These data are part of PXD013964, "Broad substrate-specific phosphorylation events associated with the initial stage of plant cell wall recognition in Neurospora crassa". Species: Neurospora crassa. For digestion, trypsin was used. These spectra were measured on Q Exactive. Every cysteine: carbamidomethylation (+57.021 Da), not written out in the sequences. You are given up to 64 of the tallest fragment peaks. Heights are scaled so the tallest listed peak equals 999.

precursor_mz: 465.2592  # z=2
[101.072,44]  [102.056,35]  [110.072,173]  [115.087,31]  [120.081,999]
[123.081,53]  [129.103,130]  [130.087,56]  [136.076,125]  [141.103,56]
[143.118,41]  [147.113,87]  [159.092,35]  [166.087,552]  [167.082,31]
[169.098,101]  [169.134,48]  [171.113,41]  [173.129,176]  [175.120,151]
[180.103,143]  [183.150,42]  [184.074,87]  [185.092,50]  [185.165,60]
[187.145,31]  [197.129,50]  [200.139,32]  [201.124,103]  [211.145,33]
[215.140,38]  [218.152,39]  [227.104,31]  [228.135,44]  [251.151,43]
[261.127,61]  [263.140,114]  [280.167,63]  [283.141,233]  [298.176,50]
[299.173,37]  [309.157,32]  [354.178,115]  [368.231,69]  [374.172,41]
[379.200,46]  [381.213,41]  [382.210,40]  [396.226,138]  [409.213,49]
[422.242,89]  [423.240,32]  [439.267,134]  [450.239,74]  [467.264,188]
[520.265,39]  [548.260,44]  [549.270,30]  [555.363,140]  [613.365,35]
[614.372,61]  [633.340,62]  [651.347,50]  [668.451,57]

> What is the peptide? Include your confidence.
APANLPSIF
Match confidence: high

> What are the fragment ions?
imm F at 120.081, a2 at 141.103, y1 at 166.087, b2 at 169.098, LPS-18 internal at 280.167, PAN internal at 283.141, LPS internal at 298.176, ANL internal at 299.173, b4 at 354.178, PANL internal at 396.226, a5 at 439.267, b5-17 at 450.239, b5 at 467.264, b7-18 at 633.340, b7 at 651.347